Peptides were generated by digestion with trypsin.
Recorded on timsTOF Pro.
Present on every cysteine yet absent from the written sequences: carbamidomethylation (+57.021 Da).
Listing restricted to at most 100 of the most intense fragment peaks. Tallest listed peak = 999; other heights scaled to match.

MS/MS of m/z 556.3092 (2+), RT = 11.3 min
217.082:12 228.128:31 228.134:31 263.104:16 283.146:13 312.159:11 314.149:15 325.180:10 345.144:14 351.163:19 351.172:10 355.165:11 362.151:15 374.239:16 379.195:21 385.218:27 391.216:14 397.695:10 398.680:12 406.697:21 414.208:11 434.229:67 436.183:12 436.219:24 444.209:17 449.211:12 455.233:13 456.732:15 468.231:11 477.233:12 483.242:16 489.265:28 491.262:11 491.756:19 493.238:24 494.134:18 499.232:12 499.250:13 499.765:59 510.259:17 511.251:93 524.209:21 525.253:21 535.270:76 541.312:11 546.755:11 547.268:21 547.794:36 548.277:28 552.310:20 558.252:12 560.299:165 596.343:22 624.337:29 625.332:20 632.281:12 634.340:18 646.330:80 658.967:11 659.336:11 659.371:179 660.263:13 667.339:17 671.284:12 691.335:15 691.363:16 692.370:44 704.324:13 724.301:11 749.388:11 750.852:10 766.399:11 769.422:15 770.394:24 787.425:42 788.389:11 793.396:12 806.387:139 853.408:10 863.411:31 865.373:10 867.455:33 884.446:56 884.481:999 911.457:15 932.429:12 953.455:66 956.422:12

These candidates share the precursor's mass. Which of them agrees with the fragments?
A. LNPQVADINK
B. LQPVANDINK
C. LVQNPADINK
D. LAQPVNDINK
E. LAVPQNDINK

A = LNPQVADINK.

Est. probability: 0.99
Fragment matches: b2 228.134, y3 374.239, y7-18^2 385.218, y8-17^2 434.229, b4-17 436.219, y4 489.265, y9^2 499.765, int(PQVAD) 511.251, parent-17^2 547.794, b5 552.310, y5 560.299, int(PQVADI) 624.337, y6 659.371, y7-18 769.422, y7-17 770.394, y7 787.425, y8-17 867.455, y8 884.481